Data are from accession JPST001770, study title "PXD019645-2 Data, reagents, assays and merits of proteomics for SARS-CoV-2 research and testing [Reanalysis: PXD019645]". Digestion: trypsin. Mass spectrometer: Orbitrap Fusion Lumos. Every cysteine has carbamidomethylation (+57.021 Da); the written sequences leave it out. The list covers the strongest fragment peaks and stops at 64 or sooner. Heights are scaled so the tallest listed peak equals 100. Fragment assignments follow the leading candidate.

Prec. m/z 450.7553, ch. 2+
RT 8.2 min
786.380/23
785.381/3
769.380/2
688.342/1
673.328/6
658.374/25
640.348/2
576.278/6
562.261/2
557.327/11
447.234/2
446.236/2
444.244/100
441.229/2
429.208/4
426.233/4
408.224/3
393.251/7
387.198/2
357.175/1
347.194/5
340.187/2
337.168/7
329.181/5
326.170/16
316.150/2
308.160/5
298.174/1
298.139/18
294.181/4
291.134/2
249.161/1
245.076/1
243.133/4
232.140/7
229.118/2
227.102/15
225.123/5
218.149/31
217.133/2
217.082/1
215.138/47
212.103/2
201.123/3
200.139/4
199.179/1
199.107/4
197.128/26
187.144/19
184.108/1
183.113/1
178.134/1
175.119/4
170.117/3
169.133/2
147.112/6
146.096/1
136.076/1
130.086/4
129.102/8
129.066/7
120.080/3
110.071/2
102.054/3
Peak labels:
- y4, 444.244
- a2, 215.138
- y2, 218.149
- y6, 658.374
- PEA internal, 298.139
- b3-18, 326.170
- PE internal, 227.102
- y5, 557.327
- y1-18, 129.102
- y1, 147.112
- b2-18, 225.123
- y3-18, 329.181
- y3, 347.194
- y2-18, 200.139
- b2, 243.133
- y4-18, 426.233
- PE-28 internal, 199.107
- y1-17, 130.086
- a1, 102.054
- y2-17, 201.123
- LPE internal, 340.187
Possible sequences:
1) EITLPEAK: 0.99
Molecular formula: C40H69N9O14
Precursor error: -0.4 ppm
Backbone bonds with an ion: 6 of 7
Measured neutral mass: 899.496 Da
Residues whose order the peaks leave open: E1-I2